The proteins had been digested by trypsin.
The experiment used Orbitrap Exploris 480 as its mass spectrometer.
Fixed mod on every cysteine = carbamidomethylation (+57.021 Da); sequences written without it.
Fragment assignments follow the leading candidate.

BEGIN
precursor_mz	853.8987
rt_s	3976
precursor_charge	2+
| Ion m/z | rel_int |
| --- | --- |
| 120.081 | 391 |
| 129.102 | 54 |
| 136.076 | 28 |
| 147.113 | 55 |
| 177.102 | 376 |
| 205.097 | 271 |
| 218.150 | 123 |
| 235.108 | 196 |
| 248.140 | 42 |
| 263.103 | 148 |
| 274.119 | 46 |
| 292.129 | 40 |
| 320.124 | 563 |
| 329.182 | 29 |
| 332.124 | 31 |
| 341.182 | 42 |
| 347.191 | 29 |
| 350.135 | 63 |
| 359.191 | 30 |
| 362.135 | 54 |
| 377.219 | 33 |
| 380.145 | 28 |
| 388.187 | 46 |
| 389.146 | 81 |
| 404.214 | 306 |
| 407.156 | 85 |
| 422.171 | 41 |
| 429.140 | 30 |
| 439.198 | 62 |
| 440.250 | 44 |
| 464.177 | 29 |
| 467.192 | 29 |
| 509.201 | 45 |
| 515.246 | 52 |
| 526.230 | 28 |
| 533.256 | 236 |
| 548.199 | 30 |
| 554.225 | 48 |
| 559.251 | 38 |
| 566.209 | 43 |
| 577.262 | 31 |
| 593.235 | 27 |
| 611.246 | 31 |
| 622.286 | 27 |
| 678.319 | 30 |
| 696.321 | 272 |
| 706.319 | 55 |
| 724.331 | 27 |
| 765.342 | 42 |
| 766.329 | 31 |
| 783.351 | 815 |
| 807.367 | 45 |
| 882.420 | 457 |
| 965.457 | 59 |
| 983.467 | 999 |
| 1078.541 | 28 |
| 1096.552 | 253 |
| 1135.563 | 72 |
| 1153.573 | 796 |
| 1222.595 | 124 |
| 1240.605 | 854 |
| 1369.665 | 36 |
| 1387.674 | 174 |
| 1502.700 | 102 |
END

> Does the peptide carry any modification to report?
No, nothing to report.

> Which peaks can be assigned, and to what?
147.113 → y1
218.150 → y2
347.191 → y3
404.214 → y4
533.256 → y5
696.321 → y6
783.351 → y7
882.420 → y8
983.467 → y9
1096.552 → y10
1153.573 → y11
1240.605 → y12
1387.674 → y13
1502.700 → y14
205.097 → b2
320.124 → b3
467.192 → b4
554.225 → b5
611.246 → b6
724.331 → b7
129.102 → y1-H2O
329.182 → y3-H2O
515.246 → y5-H2O
765.342 → y7-H2O
766.329 → y7-NH3
965.457 → y9-H2O
1078.541 → y10-H2O
1135.563 → y11-H2O
1222.595 → y12-H2O
1369.665 → y13-H2O
593.235 → b6-H2O
706.319 → b7-H2O
807.367 → b8-H2O
177.102 → a2
292.129 → a3
439.198 → a4
526.230 → a5
235.108 → internal FS
263.103 → internal FD
332.124 → internal DFS-H2O
350.135 → internal DFS
359.191 → internal SGLT
362.135 → internal SYE-H2O
380.145 → internal SYE
407.156 → internal DFSG
120.081 → immonium F
136.076 → immonium Y

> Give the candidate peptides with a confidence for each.
GFDFSGLTVSYEGEAK [0.99]